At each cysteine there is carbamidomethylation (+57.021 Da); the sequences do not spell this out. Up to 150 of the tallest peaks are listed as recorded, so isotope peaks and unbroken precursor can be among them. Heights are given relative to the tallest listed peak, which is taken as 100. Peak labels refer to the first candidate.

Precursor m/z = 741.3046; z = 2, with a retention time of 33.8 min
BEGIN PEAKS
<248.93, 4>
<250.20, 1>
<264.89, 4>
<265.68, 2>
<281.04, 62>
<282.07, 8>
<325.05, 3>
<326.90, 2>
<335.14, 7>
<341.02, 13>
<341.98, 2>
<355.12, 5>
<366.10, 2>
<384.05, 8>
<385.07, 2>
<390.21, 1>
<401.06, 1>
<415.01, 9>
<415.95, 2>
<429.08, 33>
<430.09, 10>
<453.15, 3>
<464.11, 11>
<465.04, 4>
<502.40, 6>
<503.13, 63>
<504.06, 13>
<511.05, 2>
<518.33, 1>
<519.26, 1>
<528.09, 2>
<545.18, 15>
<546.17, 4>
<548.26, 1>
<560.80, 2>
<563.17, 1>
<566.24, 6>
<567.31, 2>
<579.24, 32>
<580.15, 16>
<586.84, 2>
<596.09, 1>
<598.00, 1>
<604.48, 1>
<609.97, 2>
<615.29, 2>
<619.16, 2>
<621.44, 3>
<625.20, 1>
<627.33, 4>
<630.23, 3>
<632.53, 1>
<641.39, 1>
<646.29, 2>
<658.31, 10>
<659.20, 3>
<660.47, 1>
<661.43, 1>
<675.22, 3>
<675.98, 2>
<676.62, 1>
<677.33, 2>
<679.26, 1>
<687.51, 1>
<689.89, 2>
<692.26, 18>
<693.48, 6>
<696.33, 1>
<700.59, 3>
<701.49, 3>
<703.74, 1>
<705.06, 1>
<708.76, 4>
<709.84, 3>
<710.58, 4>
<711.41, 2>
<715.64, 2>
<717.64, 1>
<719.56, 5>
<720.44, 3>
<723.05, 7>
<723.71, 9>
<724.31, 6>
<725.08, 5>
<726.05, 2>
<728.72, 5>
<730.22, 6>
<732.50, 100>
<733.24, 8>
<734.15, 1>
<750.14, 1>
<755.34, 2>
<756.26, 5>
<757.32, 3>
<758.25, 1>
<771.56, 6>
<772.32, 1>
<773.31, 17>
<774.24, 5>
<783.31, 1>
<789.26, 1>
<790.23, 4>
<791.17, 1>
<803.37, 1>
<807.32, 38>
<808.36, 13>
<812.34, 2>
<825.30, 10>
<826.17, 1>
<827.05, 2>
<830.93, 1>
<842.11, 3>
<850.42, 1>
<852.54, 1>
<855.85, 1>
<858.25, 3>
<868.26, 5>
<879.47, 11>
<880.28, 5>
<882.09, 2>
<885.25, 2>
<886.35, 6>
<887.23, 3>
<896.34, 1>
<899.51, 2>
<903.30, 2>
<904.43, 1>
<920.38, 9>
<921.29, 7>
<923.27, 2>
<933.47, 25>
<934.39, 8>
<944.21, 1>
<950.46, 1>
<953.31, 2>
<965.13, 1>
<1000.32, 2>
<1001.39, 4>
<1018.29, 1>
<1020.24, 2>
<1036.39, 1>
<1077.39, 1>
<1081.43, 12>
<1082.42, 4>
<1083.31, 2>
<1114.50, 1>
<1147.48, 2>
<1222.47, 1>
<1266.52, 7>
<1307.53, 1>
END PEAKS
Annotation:
  732.50 parent-H2O 2+
  807.32 y6
  579.24 y4
  692.26 y5
  773.31 b7-NH3
  580.15 y4 isotope
  545.18 b5-NH3
  808.36 y6 isotope
  464.11 y3
  658.31 b6-NH3
  920.38 y7
  384.05 b4-H2O
  1266.52 y10
  335.14 y2
  886.35 b8-NH3
  774.24 b7-NH3 isotope
  546.17 b5-NH3 isotope
  1001.39 b9-NH3
  465.04 y3 isotope
  659.20 b6-NH3 isotope
  887.23 b8-NH3 isotope
  885.25 b8-H2O
Best match: QSGQ(+0.98)CLDIDECR
ID confidence: 95%
Calculated monoisotopic mass: 1480.5922 Da
Cleavages seen: 7 of 11
From protein: Fibulin-5 (Fbln5, Q9WVH9)
Residues: 36-47
Taxon: Mus musculus
Measured neutral mass: 1480.595 Da
Stretches of unproven order: Q1-S2, G3-C5, C11-R12

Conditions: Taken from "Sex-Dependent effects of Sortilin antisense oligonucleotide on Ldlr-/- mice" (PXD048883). The sample is from Mus musculus. Sample conditions: material: aortic arch; genotype: Ldlr knockout; medium: high-fat diet; time: 15 weeks of treatment; treatment: control antisense oligonucleotide (ASO-CT). Protein digestion was performed with trypsin. These are CID spectra acquired on Orbitrap Fusion Lumos. Fragments were measured at unit resolution, so match them within 0.5 m/z.